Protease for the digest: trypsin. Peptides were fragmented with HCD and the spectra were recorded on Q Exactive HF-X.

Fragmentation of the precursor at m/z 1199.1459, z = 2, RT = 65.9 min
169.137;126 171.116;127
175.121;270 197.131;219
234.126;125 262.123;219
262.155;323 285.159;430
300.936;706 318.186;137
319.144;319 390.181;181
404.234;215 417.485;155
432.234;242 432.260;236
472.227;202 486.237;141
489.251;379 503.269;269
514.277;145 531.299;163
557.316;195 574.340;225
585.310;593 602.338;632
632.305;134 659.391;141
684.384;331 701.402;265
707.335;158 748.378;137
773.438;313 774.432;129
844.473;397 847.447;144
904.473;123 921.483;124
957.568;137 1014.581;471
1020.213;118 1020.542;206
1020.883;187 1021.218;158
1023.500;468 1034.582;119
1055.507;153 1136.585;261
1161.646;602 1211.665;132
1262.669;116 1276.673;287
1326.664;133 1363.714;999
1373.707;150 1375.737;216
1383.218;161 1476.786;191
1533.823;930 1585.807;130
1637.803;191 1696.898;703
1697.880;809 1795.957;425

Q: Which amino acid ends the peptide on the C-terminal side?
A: That is arginine (R).

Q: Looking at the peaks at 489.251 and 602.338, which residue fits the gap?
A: A residue mass of 113.084, that of leucine or isoleucine (L/I), matches the observed gap of 113.087.

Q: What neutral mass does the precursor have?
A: 2396.277 Da, where the mass equals 2 times (m/z − 1.00728).

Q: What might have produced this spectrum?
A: AVNFGIVYGISDFGLANNLGISR
Posterior probability: 99%

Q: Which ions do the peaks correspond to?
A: y13+ at 1363.714 | y15+ at 1533.823 | y16+ at 1696.898 | b6+ at 602.338 | y11+ at 1161.646 | b6-NH3+ at 585.310 | y10+ at 1014.581 | b3+ at 285.159 | y17+ at 1795.957 | y8+ at 844.473 | b5+ at 489.251 | b7-NH3+ at 684.384 | y2+ at 262.155 | int(NFG) at 319.144 | y7+ at 773.438 | y12+ at 1276.673 | y1+ at 175.121 | b7+ at 701.402 | b4+ at 432.234 | y4+ at 432.260 | a6+ at 574.340 | int(NF) at 262.123 | a4+ at 404.234 | b5-NH3+ at 472.227 | y14+ at 1476.786 | b8-NH3+ at 847.447 | y6+ at 659.391 | y9+ at 957.568 | int(FGI) at 318.186 | b2+ at 171.116 | int(NF-CO) at 234.126 | b9-NH3+ at 904.473 | b10+ at 1034.582

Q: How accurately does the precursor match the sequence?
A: That is an error of +11.8 ppm, since the calculated m/z is 1199.1317.

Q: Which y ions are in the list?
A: y1, y2, y4, y6, y7, y8, y9, y10, y11, y12, y13, y14, y15, y16 and y17.

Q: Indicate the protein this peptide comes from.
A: DNA polymerase I (polA, A0AB35FX16, Leuconostoc gelidum), residues 724 to 746 (other genes whose proteins hold it: 1).